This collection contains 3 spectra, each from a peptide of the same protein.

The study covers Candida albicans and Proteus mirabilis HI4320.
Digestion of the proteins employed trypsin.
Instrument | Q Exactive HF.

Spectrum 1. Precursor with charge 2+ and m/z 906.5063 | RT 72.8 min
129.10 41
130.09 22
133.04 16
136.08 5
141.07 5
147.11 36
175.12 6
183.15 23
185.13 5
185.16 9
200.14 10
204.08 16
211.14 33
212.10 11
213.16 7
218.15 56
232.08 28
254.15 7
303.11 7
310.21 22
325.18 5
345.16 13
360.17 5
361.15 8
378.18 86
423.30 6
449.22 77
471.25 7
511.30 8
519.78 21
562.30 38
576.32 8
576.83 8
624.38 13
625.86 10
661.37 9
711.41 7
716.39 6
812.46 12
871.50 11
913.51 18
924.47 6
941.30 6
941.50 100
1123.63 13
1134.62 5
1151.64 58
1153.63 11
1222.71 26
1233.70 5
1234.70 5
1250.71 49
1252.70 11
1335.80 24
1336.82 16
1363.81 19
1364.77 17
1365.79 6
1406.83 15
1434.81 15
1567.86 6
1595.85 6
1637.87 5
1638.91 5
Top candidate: RPGTVISTEPLVIAC[+57.0215]AK
Confidence: 99%
Fragment ions: 129.10: y1-H2O, 130.09: y1-NH3, 133.04: immonium C(cam), 147.11: y1, 183.15: PL-CO internal, 185.13: IA internal, 185.16: VI-CO internal, 200.14: y2-H2O, 204.08: AC[+57.0215]-CO internal, 211.14: PL internal, 213.16: VI internal, 218.15: y2, 232.08: AC[+57.0215] internal, 303.11: AC[+57.0215]A internal, 310.21: PLV internal, 345.16: IAC[+57.0215] internal, 360.17: y3-H2O, 361.15: y3-NH3, 378.18: y3, 423.30: PLVI internal, 449.22: y4, 471.25: b9++, 511.30: b5, 519.78: b10++, 562.30: y5, 576.32: b11++, 576.83: b11++ iso1, 624.38: b6, 625.86: b12++, 661.37: y6, 711.41: b7, 812.46: b8, 871.50: y8, 913.51: a9, 924.47: b9-NH3, 941.50: b9, 1134.62: b11-NH3, 1151.64: b11, 1222.71: a12, 1250.71: b12, 1637.87: y16-H2O

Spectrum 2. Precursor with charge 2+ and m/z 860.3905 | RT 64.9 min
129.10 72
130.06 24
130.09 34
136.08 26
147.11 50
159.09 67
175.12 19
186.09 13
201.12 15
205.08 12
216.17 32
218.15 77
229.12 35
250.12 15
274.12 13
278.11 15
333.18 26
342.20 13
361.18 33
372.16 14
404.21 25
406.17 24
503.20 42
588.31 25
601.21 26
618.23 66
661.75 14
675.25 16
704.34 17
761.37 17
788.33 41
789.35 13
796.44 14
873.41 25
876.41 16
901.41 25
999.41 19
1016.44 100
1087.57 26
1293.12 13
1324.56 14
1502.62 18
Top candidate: RC[+57.0215]ADDGLIDWNADAK
Confidence: 99%
Fragment ions: 129.10: y1-H2O, 130.09: y1-NH3, 147.11: y1, 159.09: immonium W, 186.09: NA internal, 201.12: y2-NH3, 218.15: y2, 229.12: ID internal, 333.18: y3, 342.20: LID internal, 404.21: y4, 503.20: b4, 601.21: b5-NH3, 618.23: b5, 675.25: b6, 704.34: y6, 788.33: b7, 873.41: a8, 901.41: b8, 999.41: b9-NH3, 1016.44: b9, 1502.62: b13

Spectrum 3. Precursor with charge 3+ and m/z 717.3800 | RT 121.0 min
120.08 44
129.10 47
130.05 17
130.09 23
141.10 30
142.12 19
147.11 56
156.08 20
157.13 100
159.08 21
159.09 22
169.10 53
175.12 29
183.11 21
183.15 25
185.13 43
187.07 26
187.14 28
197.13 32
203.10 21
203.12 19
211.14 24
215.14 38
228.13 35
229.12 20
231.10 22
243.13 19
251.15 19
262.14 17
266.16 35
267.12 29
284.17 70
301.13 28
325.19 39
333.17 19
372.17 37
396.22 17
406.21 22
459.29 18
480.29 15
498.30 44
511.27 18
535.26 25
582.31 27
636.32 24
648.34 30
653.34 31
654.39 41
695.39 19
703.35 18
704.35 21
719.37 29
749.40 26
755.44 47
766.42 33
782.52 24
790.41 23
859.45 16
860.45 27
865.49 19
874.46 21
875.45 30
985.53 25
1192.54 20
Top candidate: APINWAIVNGETETGVTLHK
Confidence: 99%
Fragment ions: 129.10: y1-H2O, 130.09: y1-NH3, 141.10: a2, 147.11: y1, 159.09: immonium W, 169.10: b2, 266.16: y2-H2O, 284.17: y2, 325.19: PIN internal, 372.17: NWA internal, 396.22: b4, 480.29: y4-H2O, 498.30: y4, 511.27: PINW internal, 582.31: b5, 636.32: b6-NH3, 653.34: b6, 654.39: y6, 749.40: y14++, 755.44: y7, 766.42: b7, 865.49: b8, 985.53: y9

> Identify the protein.
Bifunctional polymyxin resistance protein ArnA (arnA, B4ETL7, Proteus mirabilis).

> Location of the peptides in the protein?
APINWAIVNGETETGVTLHK (115-134), RCADDGLIDWNADAK (201-215), RPGTVISTEPLVIACAK (255-271).

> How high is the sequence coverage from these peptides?
8% (52 of 660 residues).